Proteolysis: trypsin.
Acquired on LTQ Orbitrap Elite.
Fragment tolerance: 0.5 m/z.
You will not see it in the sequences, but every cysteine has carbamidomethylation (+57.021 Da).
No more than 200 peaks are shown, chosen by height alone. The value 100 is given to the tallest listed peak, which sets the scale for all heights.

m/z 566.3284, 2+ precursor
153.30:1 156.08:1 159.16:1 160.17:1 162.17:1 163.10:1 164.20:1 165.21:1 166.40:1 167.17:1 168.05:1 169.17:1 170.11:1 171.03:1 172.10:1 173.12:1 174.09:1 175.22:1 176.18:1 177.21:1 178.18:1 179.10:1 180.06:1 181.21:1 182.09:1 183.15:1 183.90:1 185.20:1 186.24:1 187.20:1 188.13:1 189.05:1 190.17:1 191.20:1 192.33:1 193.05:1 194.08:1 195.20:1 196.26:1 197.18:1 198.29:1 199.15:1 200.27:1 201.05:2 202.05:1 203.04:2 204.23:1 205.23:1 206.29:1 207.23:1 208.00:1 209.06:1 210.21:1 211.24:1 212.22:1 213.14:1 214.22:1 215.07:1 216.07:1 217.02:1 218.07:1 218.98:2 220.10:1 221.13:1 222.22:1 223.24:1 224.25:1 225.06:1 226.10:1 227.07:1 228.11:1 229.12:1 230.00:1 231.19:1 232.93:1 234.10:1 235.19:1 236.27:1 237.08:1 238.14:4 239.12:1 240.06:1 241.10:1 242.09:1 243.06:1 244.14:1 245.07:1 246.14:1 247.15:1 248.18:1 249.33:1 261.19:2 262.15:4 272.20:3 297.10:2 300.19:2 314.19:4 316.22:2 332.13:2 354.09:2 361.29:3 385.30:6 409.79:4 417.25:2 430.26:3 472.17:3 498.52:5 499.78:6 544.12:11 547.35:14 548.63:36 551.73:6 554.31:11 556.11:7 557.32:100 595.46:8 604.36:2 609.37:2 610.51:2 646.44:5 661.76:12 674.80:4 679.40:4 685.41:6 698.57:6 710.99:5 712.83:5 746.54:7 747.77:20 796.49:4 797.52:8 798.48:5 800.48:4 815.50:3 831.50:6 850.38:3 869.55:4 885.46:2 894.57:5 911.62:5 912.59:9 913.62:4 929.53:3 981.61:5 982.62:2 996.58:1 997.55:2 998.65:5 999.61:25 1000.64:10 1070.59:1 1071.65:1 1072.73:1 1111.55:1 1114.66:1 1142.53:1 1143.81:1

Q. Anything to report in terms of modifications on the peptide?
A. Yes. To report: a SILAC label on K1 and a SILAC label on K10.

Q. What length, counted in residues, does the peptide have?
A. A total of 10 residues.

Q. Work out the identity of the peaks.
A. [(557.32, "p-H2O 2+"), (999.61, "y9"), (1000.64, "y9 isotope"), (912.59, "y8"), (797.52, "y7"), (385.30, "y3"), (698.57, "y6"), (498.52, "y4"), (798.48, "y7 isotope"), (238.14, "y2"), (913.62, "y8 isotope"), (417.25, "b4-NH3")]

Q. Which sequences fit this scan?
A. K(+4)SDVEAIFSK(+4) (confident)

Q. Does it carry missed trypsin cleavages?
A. No, none.